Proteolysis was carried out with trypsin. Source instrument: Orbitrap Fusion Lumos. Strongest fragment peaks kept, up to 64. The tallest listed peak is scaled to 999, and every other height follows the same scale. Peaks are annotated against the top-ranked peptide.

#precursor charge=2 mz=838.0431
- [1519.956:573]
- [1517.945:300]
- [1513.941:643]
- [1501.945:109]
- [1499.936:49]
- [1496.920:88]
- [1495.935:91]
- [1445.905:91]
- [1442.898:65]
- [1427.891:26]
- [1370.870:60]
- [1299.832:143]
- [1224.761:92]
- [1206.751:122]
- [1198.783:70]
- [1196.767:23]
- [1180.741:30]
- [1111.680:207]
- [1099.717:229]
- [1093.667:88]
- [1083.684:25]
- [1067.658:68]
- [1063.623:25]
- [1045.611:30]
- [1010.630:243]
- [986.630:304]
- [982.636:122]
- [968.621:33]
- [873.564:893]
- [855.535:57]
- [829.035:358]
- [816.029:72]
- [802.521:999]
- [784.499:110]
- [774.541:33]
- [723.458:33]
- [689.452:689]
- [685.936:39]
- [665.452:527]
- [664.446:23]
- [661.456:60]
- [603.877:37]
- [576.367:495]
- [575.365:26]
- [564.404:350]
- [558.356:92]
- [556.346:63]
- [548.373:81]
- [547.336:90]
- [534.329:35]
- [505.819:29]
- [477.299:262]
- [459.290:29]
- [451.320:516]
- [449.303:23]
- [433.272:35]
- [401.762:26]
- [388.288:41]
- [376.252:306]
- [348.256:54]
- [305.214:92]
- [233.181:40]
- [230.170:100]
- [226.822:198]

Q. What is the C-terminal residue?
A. K, lysine.

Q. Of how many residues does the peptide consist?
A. It contains 10 residues.

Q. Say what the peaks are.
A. 305.214 (cleaved tag), 348.256 (a1), 376.252 (b1), 449.303 (a2), 451.320 (y1), 459.290 (b2-H2O), 477.299 (b2), 505.819 (b7++), 547.336 (b8-H2O++), 548.373 (a3), 556.346 (b8++), 558.356 (b3-H2O), 564.404 (y2), 576.367 (b3), 603.877 (b9-H2O++), 661.456 (a4), 665.452 (y3), 689.452 (b4), 784.499 (y4-H2O), 829.035 (precursor-H2O++), 855.535 (y5-H2O), 968.621 (y6-H2O), 982.636 (a7), 986.630 (y6), 1010.630 (b7), 1083.684 (a8), 1093.667 (b8-H2O), 1099.717 (y7), 1111.680 (b8), 1196.767 (a9), 1198.783 (y8), 1206.751 (b9-H2O), 1224.761 (b9), 1299.832 (y9)

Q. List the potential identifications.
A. [TMTpro]-ATVILAHTIK[TMTpro]
Assignment confidence: 0.99